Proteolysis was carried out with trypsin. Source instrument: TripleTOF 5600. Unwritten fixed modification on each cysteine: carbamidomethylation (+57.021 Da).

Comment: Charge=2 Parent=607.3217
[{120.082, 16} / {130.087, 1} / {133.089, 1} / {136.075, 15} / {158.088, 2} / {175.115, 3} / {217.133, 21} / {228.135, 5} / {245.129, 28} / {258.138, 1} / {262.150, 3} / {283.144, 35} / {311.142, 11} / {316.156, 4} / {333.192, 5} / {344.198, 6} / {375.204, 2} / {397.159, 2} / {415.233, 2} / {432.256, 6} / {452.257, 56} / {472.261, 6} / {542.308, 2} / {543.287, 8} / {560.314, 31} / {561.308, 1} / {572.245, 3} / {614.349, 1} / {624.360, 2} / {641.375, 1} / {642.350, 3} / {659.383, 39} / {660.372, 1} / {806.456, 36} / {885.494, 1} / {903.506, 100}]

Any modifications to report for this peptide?
Negative.

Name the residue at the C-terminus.
Arginine, R.

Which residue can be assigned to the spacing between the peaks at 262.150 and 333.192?
The step is 71.042; alanine (A) has residue mass 71.037 and matches it.

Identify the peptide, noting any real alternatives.
YFPFVQVASR (confidence 0.99)

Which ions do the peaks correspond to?
  120.082 F immonium
  136.075 Y immonium
  175.115 y1
  228.135 internal VQ
  245.129 y2-NH3
  262.150 y2
  283.144 a2
  311.142 b2
  316.156 y3-NH3
  333.192 y3
  344.198 internal PFV
  375.204 internal FVQ
  415.233 y4-NH3
  432.256 y4
  452.257 y8++
  542.308 y5-H2O
  543.287 y5-NH3
  560.314 y5
  641.375 y6-H2O
  642.350 y6-NH3
  659.383 y6
  806.456 y7
  885.494 y8-H2O
  903.506 y8